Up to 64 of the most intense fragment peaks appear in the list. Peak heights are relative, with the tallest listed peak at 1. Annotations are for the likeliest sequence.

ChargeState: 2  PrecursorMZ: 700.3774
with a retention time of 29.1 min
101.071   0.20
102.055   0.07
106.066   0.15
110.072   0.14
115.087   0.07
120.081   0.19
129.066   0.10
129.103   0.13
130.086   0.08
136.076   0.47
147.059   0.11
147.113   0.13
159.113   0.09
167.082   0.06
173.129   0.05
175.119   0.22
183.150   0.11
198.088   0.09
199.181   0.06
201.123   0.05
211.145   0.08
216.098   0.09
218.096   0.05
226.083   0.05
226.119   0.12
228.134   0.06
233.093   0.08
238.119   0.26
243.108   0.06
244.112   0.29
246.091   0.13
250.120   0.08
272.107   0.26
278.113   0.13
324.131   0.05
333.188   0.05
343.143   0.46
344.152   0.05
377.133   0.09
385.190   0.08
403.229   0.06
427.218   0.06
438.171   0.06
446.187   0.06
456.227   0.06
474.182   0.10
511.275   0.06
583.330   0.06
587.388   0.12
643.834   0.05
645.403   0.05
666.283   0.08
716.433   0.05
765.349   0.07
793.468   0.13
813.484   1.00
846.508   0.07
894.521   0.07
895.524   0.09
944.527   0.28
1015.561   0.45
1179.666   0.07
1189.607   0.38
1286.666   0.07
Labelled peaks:
813.484,y(7)
343.143,internal-PC(pam)A
1015.561,y(9)
1189.607,y(10)
944.527,y(8)
175.119,y(1)
587.388,y(5)
183.150,a(2)
474.182,internal-PC(pam)AM
377.133,internal-C(pam)AM
211.145,b(2)
385.190,b(3)
102.055,imm(E)
1286.666,y(11)
456.227,b(4)
427.218,internal-PETV
643.834,y(11)²⁺
716.433,y(6)
Proposed sequence: IPC(pam)AMPETVVIR - very likely, 90%
Chemical formula: C61H106N16O17S2
Mass error: +2.8 ppm
Share of listed intensity explained: 43%
Cleavages seen: 8 of 11
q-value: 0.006
Observed mass: 1398.740 Da
Order not fixed by the main ion series: T8-I11

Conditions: The digestion used trypsin. MS/MS on Q Exactive HF, fragmentation by HCD.